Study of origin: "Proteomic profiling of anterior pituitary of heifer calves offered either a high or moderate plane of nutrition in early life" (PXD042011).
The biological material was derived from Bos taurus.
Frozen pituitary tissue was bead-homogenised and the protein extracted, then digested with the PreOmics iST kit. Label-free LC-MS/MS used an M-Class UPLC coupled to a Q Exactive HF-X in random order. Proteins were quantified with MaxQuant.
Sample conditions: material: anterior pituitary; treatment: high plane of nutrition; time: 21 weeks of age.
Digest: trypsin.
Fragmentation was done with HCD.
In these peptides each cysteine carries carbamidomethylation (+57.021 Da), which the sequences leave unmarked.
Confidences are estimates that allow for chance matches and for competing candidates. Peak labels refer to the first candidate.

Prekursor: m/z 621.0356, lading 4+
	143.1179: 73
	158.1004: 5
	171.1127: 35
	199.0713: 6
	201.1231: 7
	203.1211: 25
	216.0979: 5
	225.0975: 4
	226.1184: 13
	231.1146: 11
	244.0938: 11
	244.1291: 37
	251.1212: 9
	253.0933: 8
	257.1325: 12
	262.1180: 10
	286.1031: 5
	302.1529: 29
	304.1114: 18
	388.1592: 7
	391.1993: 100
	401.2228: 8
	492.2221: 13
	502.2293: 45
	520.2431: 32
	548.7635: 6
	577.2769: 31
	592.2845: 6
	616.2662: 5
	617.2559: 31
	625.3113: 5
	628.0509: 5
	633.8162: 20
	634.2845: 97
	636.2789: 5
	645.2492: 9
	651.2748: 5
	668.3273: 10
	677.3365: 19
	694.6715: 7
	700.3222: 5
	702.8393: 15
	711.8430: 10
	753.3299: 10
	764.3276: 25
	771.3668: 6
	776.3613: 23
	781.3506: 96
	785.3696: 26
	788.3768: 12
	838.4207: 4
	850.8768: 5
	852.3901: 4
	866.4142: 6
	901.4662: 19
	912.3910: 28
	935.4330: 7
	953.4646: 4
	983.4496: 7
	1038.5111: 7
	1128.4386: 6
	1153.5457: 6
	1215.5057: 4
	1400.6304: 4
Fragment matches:
244.1291,y(2) +D(-h2o)K
391.1993,y(3) +F
520.2431,y(4) +E
634.2845,y(5) +N
781.3506,y(6) +F
912.3910,y(7) +M
1215.5057,y(10) +SSE
171.1127,b(2) +AV
302.1529,b(3) +M
401.2228,b(4) +V
625.3113,b(6) +SH
788.3768,b(7) +Y
901.4662,b(8) +I
1038.5111,b(9) +H
1153.5457,b(10) +D
577.2769,b(10)^2+
633.8162,b(11)^2+ +L
677.3365,b(12)^2+ +S
785.3696,b(14)^2+ +SE
226.1184,y(2)-18
502.2293,y(4)-18
616.2662,y(5)-18
617.2559,y(5)-17
764.3276,y(6)-17
668.3273,b(12)-18^2+
711.8430,b(13)-18^2+
776.3613,b(14)-18^2+
143.1179,a(2)
201.1231,internal LS
203.1211,internal VM-28
216.0979,internal NE-28
225.0975,internal SH
231.1146,internal VM
244.0938,internal NE
253.0933,internal HD
262.1180,internal FN
286.1031,internal SSE-18
304.1114,internal SSE
388.1592,internal SHY
Top hit: AVMVSHYIHDLSSEMFNEFD(-h2o)K
Confidence in the match: 90%
Next best: none in contention
Modified residues: dehydration on D20; Formula: C111H161N27O34S2; Theoretical neutral mass: 2480.1141 Da; Backbone bonds with an ion: 16 of 20; Precursor neutral mass: 2480.113 Da; Order taken from the database: A1-V2, S5-H6, S13-E14, D20-K21